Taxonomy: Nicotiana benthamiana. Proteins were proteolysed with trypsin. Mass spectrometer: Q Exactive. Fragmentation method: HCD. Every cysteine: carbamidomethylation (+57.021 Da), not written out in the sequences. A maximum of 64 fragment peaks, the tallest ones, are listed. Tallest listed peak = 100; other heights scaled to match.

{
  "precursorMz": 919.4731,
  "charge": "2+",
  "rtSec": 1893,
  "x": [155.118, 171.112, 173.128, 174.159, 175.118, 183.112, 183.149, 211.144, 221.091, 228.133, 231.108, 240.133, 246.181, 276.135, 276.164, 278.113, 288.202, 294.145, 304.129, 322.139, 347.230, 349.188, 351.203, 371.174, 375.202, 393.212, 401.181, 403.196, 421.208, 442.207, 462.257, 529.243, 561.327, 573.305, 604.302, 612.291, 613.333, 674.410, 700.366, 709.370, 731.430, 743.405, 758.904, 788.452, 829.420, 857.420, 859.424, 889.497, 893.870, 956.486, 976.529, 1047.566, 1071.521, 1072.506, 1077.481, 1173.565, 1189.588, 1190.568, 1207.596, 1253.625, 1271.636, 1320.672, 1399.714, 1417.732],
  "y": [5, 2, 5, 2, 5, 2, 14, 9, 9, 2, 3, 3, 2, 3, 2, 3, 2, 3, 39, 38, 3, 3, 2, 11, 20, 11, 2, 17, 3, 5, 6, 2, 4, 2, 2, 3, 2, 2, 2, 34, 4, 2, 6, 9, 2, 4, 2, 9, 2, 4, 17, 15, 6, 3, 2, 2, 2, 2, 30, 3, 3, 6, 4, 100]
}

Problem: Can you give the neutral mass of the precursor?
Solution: That works out to 1836.932 Da: (m/z − 1.00728) × 2.

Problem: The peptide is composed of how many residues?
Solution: The peptide is 18 residues long.

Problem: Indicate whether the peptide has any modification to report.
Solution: None to report.

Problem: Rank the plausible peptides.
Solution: YGTVPICASTGGLVDTVK (prob. 99%)

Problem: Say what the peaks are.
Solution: int(GL) 171.112, int(PI-CO) 183.149, int(PI) 211.144, b2 221.091, int(GGL) 228.133, y2 246.181, a3 294.145, b3-H2O 304.129, b3 322.139, y3 347.230, int(PIC) 371.174, a4 393.212, b4-H2O 403.196, b4 421.208, y4 462.257, int(PICAS) 529.243, y5 561.327, y12++ 604.302, b6-H2O 613.333, y6 674.410, y14-H2O++ 700.366, y14++ 709.370, y7 731.430, y15++ 758.904, y8 788.452, y17-NH3++ 829.420, y9 889.497, y10 976.529, y11 1047.566, y12-H2O 1189.588, y12-NH3 1190.568, y12 1207.596, y13 1320.672, y14-H2O 1399.714, y14 1417.732

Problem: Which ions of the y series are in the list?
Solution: y2, y3, y4, y5, y6, y7, y8, y9, y10, y11, y12, y13, y14 and y15.